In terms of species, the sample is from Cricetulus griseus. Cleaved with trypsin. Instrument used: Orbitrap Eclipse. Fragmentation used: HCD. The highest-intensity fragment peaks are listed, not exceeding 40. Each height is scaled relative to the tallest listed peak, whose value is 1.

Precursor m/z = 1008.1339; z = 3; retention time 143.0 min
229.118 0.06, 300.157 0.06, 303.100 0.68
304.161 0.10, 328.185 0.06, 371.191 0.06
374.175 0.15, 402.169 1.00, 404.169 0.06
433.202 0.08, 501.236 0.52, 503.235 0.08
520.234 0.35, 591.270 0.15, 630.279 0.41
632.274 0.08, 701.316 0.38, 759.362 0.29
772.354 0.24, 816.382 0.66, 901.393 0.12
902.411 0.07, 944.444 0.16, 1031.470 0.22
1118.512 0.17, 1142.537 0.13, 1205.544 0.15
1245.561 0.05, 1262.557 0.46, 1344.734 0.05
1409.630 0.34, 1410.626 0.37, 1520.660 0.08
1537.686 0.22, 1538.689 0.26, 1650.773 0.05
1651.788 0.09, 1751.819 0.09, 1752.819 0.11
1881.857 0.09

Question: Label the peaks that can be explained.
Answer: 304.161 y2 | 433.202 y3 | 520.234 y4 | 591.270 y5 | 759.362 y7 | 816.382 y8 | 944.444 y9 | 1031.470 y10 | 1118.512 y11 | 1205.544 y12 | 1262.557 y13 | 1409.630 y14 | 1537.686 y15 | 1650.773 y16 | 1751.819 y17 | 303.100 b2 | 402.169 b3 | 501.236 b4 | 630.279 b5 | 701.316 b6 | 772.354 b7 | 901.393 b8 | 1142.537 b10 | 1520.660 y15-NH3 | 374.175 a3 | 229.118 int EV | 300.157 int VEA | 328.185 int EVV | 371.191 int EQL | 1410.626 y14 iso1 | 1538.689 y15 iso1 | 1651.788 y16 iso1 | 1752.819 y17 iso1

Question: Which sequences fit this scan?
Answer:
#1 [+42.0106]-MEVVEAAEQLETLQFGSSSQGPAASEER [99%]

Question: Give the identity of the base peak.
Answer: The ion b3 accounts for m/z 402.169: the first 3 residues (MEV), charge 1+.

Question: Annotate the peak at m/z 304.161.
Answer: At m/z 304.161 the ion is y2, which denotes the last 2 residues (ER), charge 1+.